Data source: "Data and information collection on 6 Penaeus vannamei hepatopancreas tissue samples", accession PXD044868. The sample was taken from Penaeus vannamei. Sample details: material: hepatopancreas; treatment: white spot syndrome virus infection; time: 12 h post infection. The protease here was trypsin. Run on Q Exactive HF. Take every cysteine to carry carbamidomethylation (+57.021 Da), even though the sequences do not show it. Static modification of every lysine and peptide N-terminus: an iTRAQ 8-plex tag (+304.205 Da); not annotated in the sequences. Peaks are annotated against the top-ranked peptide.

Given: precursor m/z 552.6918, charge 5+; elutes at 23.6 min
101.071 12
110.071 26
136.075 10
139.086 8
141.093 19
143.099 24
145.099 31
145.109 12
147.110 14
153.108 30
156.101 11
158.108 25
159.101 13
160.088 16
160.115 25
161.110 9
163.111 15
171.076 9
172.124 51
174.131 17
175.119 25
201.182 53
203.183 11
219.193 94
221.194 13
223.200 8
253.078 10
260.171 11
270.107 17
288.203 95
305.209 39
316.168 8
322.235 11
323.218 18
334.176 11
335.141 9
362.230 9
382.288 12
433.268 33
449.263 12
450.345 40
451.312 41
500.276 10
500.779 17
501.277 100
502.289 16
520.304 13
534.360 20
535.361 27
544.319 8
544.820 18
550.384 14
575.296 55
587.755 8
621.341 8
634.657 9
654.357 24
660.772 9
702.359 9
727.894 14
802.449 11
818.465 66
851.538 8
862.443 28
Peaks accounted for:
451.312 → y1 +K
550.384 → y2 +V
654.357 → y8++
727.894 → y9++ +F
862.443 → y12++ +PGD
575.296 → y12+++
433.268 → b1 +Q
520.304 → b2 +S
621.341 → b3 +T
502.289 → b2-H2O
101.071 → imm(Q)
110.071 → imm(H)
305.209 → tag ion
Top hit: QSTQTSVPGDFPHRDHDVK (90%)
Modified residues: only the fixed ones | Molecular formula: C105[13C]14H187N35[15N]2O38 | Calculated mass: 2758.4248 Da | Bonds covered: 8 of 18 | Species: Penaeus vannamei | Precursor neutral mass: 2758.423 Da